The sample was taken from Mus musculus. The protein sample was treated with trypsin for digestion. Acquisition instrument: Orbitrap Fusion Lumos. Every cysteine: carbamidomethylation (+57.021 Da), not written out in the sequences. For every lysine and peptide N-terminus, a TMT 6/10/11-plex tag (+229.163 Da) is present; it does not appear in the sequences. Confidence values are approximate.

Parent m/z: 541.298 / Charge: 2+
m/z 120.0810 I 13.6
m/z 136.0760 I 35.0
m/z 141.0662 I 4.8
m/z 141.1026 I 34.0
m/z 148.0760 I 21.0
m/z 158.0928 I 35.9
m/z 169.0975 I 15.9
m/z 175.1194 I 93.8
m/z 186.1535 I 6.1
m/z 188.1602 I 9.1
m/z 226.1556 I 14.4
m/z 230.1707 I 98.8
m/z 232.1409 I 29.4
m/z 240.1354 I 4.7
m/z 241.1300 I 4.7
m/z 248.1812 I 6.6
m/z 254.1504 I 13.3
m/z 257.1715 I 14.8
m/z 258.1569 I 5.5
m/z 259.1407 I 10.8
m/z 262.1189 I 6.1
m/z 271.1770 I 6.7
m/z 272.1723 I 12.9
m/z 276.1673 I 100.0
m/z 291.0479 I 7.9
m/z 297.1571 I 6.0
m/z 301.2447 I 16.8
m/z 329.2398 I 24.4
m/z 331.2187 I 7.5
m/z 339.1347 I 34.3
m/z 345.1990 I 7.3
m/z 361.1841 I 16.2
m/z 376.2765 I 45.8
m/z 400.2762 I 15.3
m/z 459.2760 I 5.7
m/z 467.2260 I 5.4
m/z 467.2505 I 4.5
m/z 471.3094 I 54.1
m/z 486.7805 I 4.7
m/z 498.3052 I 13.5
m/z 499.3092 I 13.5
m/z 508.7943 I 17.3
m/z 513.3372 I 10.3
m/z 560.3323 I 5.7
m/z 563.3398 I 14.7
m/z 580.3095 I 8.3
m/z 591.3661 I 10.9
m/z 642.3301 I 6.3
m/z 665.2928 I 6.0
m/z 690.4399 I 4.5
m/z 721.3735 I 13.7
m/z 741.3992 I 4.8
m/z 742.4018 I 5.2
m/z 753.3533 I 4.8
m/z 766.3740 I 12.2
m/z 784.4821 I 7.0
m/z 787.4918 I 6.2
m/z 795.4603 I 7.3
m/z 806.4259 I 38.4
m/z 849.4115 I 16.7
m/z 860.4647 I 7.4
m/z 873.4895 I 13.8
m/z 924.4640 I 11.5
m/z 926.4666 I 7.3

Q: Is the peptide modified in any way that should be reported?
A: No, there is none to report.

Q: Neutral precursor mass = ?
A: First m/z − 1.00728, then × 2: 1080.581 Da.

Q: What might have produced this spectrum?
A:
  VAYQDTR, probable

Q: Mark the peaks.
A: y1 = 175.1194; y2 = 276.1673; y6 = 753.3533; b1 = 329.2398; b2 = 400.2762; b3 = 563.3398; b5 = 806.4259; y1-17 = 158.0928; y2-18 = 258.1569; y2-17 = 259.1407; y5-17 = 665.2928; a1 = 301.2447; imm. Y = 136.0760; cleaved tag = 230.1707

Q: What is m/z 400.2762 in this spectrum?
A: At m/z 400.2762: b2, corresponding to the first 2 residues (VA), charge 1+.

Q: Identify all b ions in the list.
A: b1, b2, b3 and b5.